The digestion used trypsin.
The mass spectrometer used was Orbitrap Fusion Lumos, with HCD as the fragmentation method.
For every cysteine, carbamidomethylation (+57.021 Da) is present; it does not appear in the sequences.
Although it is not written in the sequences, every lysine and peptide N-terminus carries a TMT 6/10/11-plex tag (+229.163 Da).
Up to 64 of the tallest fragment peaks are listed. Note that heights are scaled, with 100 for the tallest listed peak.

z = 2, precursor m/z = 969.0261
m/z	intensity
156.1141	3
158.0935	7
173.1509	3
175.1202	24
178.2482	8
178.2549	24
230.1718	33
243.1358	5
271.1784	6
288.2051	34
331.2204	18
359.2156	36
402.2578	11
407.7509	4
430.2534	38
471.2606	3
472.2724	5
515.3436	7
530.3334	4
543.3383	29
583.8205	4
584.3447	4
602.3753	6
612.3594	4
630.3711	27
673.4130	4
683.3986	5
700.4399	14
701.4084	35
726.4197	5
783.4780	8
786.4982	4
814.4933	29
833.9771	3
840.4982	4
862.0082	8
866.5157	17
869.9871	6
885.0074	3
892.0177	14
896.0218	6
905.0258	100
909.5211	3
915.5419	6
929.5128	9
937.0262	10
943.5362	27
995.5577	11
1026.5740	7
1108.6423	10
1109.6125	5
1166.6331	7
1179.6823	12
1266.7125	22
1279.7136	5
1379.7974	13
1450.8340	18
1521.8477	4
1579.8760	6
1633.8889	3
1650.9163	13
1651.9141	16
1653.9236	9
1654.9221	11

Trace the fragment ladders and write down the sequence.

Precursor neutral mass is 1936.038 Da (m/z 969.0261, charge state 2+).

Reading the y ions from the C-terminus, with water plus a proton (19.018) as the start:
y1 175.1202: +156.1024 = R
y2 288.2051: +113.0849 = L/I
y4 530.3334: +242.1283 = a gap that fits E + L/I (order open)
y6 700.4399: +170.1065 = a gap that fits A + V, or G + L/I (order open)
Intact peptide (MH+) less the final y ion: 1236.61 = an open gap

Stepping through the b ions from the N-terminus, beginning from a proton (1.007):
b1 359.2156: +358.2083 = E with the terminal +229.16
b2 430.2534: +71.0378 = A
b3 543.3383: +113.0849 = L/I
b4 630.3711: +87.0328 = S
b5 701.4084: +71.0373 = A
b6 814.4933: +113.0849 = L/I
b7 943.5362: +129.0429 = E

From b 943.5362, y 700.4399 and the neutral mass: 294.08 = maybe M(+15.99) + M(+15.99)

Combined: EALSALE<294.08><170.1065><242.1283>LR. These steps give only the mass of each gap. Read L as L or I.

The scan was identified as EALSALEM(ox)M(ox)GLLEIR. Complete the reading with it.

294.08: M(ox)M(ox), 294.071 by calculation
170.1065: GL, 170.106 by calculation
242.1283: LE, 242.127 by calculation
Total: 1936.021 Da calculated, 1936.038 Da from the precursor.

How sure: confident
Fragment matches: y(1)-NH3 at 158.0935, y(1) at 175.1202, tag ion at 230.1718, LE internal at 243.1358, y(2)-NH3 at 271.1784, y(2) at 288.2051, a(1) at 331.2204, b(1) at 359.2156, a(2) at 402.2578, b(2) at 430.2534, a(3) at 515.3436, y(4) at 530.3334, b(3) at 543.3383, a(4) at 602.3753, b(4)-H2O at 612.3594, b(4) at 630.3711, a(5) at 673.4130, b(5)-H2O at 683.3986, y(6) at 700.4399, b(5) at 701.4084, y(7)-CH4SO at 783.4780, a(6) at 786.4982, b(6) at 814.4933, a(7) at 915.5419, precursor-CH4SO++ at 937.0262, b(7) at 943.5362, b(8)-CH4SO at 1026.5740